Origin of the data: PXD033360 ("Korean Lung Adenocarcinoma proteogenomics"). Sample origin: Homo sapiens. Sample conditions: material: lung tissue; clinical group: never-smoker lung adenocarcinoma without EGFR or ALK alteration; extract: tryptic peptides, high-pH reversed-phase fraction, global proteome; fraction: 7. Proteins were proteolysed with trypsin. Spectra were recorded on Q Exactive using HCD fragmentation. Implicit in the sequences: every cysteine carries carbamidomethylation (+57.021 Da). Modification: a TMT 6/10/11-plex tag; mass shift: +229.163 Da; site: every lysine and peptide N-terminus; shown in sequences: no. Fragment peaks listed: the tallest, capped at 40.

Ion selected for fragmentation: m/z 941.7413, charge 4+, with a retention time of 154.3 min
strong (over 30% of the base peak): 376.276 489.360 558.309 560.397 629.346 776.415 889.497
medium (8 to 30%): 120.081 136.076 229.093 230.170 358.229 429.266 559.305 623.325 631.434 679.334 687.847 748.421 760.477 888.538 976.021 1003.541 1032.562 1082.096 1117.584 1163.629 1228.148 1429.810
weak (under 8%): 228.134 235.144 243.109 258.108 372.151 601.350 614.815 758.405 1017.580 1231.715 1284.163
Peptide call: QAEAFLNNQEYVLAHTEM(ox)PTTLEGAEAAIK
Confidence: near certain, 99%
Elemental formula: C160[13C]8H265N39[15N]2O54S
Calculated mass: 3762.9180 Da
Mass error: +4.8 ppm
Explained intensity: 82%
From protein: Spectrin beta chain, non-erythrocytic 1 (SPTBN1, Q01082)
Protein positions: 1180-1209
Residues the ladder does not order: Q9-M18, P19-T20, T21-L22, G24-A25
Identified fragments: [(776.415, "b5"), (629.346, "b4"), (376.276, "y1"), (889.497, "b6"), (558.309, "b3"), (489.360, "y2"), (560.397, "y3"), (631.434, "y4"), (230.170, "whole tag"), (1003.541, "b7"), (120.081, "immonium F"), (748.421, "a5"), (888.538, "y7"), (358.229, "b1"), (760.477, "y5"), (1429.810, "y12"), (136.076, "immonium Y"), (429.266, "b2"), (1117.584, "b8"), (229.093, "int. NN"), (758.405, "b5-H2O"), (1231.715, "y10"), (601.350, "a4"), (243.109, "int. NQ"), (1017.580, "y8"), (372.151, "int. NQE"), (228.134, "int. LN"), (258.108, "int. QE")]